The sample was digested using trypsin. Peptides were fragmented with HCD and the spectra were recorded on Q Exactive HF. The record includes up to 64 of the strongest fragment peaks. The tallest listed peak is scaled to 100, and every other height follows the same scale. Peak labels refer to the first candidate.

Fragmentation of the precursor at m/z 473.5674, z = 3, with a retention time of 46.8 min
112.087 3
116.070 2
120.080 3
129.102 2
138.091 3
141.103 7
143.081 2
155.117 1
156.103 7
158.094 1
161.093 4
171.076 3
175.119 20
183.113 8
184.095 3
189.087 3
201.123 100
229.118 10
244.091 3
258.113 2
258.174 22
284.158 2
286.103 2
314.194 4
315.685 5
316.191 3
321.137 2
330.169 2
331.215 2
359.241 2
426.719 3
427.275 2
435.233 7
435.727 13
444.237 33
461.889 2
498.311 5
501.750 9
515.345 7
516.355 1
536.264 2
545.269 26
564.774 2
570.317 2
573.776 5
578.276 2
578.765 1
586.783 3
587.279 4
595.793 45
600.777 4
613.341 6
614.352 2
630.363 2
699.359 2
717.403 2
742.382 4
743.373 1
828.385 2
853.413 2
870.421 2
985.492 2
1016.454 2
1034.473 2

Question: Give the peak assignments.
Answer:
175.119: y1 +R
331.215: y2 +R
515.345: y4 +AI
258.174: y4++
630.363: y5 +D
315.685: y5++
444.237: y7++ +QE
501.750: y8++ +D
545.269: y9++ +S
595.793: y10++ +T
229.118: b2 +DL
330.169: b3 +T
158.094: y1-NH3
314.194: y2-NH3
427.275: y3-NH3
498.311: y4-NH3
613.341: y5-NH3
742.382: y6-NH3
435.233: y7-H2O++
435.727: y7-NH3++
536.264: y9-H2O++
586.783: y10-H2O++
587.279: y10-NH3++
201.123: a2
161.093: internal-TS-CO
171.076: internal-TS-H2O
189.087: internal-TS
244.091: internal-DQ
112.087: immonium R-NH3

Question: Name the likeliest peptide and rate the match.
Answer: DLTSDQEDAIRR
Posterior probability: 99%

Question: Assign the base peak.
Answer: It is a2 at m/z 201.123: the first 2 residues (DL), charge 1+, minus CO.